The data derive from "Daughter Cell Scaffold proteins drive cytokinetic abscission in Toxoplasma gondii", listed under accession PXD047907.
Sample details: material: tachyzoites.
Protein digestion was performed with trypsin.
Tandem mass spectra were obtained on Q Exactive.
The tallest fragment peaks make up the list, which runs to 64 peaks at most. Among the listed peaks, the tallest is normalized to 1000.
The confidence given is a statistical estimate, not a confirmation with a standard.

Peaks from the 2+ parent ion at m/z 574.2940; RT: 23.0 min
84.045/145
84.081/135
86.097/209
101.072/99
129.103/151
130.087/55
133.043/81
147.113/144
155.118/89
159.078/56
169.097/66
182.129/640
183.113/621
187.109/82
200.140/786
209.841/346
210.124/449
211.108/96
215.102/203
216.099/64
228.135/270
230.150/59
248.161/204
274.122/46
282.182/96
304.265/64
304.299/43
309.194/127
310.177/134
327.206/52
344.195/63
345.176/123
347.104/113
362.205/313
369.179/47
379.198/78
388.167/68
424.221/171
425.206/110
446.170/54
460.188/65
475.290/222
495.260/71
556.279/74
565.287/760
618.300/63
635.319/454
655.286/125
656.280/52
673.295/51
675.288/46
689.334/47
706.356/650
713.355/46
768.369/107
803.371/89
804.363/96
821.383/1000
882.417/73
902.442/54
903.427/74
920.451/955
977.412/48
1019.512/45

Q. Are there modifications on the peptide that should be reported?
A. Yes, this peptide carries carbamidomethylation on C6.

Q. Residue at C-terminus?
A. K = lysine.

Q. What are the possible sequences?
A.
1) QVVDAC[Carbamidomethyl]LNTK	99%

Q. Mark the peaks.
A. 84.045 immonium Q-NH3, 84.081 immonium K-NH3, 86.097 immonium L/I, 101.072 a1, 129.103 y1-H2O, 130.087 y1-NH3, 133.043 immonium C(cam), 147.113 y1, 187.109 internal VD-CO, 200.140 a2, 210.124 b2-H2O, 211.108 b2-NH3, 215.102 internal VD, 216.099 internal NT, 228.135 b2, 230.150 y2-H2O, 248.161 y2, 274.122 internal C[Carbamidomethyl]L, 309.194 b3-H2O, 310.177 b3-NH3, 327.206 b3, 344.195 y3-H2O, 345.176 y3-NH3, 347.104 internal DAC[Carbamidomethyl], 362.205 y3, 388.167 internal C[Carbamidomethyl]LN, 424.221 b4-H2O, 425.206 b4-NH3, 446.170 internal VDAC[Carbamidomethyl], 460.188 internal DAC[Carbamidomethyl]L, 475.290 y4, 495.260 b5-H2O, 565.287 prec-H2O^2, 635.319 y5, 655.286 b6-H2O, 673.295 b6, 689.334 y6-NH3, 706.356 y6, 768.369 b7-H2O, 803.371 y7-H2O, 804.363 y7-NH3, 821.383 y7, 882.417 b8-H2O, 902.442 y8-H2O, 903.427 y8-NH3, 920.451 y8, 1019.512 y9

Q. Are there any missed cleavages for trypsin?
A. None were missed.

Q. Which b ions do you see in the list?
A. b2, b3 and b6.